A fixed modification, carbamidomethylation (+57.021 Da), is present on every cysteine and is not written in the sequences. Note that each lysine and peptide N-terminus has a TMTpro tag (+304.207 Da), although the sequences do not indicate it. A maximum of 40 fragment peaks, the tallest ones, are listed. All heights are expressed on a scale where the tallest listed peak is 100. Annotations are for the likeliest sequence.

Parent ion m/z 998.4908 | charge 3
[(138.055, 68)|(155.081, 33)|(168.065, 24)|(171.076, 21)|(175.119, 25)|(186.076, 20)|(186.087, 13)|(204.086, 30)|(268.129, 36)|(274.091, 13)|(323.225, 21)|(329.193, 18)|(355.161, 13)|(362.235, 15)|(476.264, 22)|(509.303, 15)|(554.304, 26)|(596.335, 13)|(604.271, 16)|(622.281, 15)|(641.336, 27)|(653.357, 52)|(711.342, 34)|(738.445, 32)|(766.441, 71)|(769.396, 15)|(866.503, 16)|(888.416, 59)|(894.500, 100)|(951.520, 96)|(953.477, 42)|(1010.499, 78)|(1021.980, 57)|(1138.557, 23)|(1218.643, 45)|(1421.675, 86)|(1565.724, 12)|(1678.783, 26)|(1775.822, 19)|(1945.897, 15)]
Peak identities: 175.119: y1 +R | 329.193: y3 +GP | 554.304: y6 +GPA | 641.336: y7 +S | 769.396: y9 +GA | 953.477: y11 +PS | 1010.499: y12 +G | 1138.557: y13 +Q | 1421.675: y16 +PGE | 711.342: y16++ | 1565.724: y18 +GS | 1678.783: y19 +P(ox) | 1775.822: y20 +P | 888.416: y20++ | 1945.897: y22 +P(ox)G | 1021.980: y23++ +P | 362.235: b1 +G | 509.303: b2 +F | 596.335: b3 +S | 653.357: b4 +G | 766.441: b5 +L | 894.500: b6 +Q | 951.520: b7 +G | 1218.643: b10 +PP(ox)G | 738.445: a5 | 866.503: a6 | 155.081: internal GP | 171.076: internal P(ox)G | 186.087: internal QG | 268.129: internal GPP(ox) | 355.161: internal PP(ox)GS
Likeliest peptide: GFSGLQGPP(ox)GPP(ox)GSPGEQGPSGASGPAGPR
Posterior probability: 70%
Runners-up: something else (30%)
Precursor neutral mass: 2992.451 Da

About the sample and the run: The analysed material came from Homo sapiens. The sample was digested using trypsin. Data were collected with HCD fragmentation on Orbitrap Exploris 480.